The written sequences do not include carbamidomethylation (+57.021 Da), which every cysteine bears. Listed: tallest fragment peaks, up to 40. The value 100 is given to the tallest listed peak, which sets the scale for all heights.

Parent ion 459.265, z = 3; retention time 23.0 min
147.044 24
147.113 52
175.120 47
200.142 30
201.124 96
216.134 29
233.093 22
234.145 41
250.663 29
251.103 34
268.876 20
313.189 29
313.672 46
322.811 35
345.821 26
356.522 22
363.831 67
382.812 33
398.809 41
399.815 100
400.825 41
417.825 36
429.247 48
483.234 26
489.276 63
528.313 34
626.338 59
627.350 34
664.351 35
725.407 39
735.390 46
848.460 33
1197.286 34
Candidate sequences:
- SKNVVLADTTISK [99%]
Modified residues: none
Explained intensity: 23%
Bonds covered: 7 of 12
Peptide ends: one end was not made by the enzyme
Residues whose order the peaks leave open: S1-K2, N3-V4, D8-I11
Fragment ions:
147.044 24 [n/a]
147.113 52 [y1]
175.120 47 [n/a]
200.142 30 [n/a]
201.124 96 [n/a]
216.134 29 [b2]
233.093 22 [n/a]
234.145 41 [y2]
250.663 29 [n/a]
251.103 34 [n/a]
268.876 20 [n/a]
313.189 29 [internal-NVV]
313.672 46 [n/a]
322.811 35 [n/a]
345.821 26 [n/a]
356.522 22 [n/a]
363.831 67 [n/a]
382.812 33 [n/a]
398.809 41 [n/a]
399.815 100 [n/a]
400.825 41 [n/a]
417.825 36 [n/a]
429.247 48 [b4]
483.234 26 [n/a]
489.276 63 [n/a]
528.313 34 [b5]
626.338 59 [n/a]
627.350 34 [n/a]
664.351 35 [y6]
725.407 39 [n/a]
735.390 46 [y7]
848.460 33 [n/a]
1197.286 34 [n/a]

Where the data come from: Conditions of this sample: organism: Plasmodium falciparum. Enzymatic digestion was performed using trypsin. Fragmentation technique: HCD.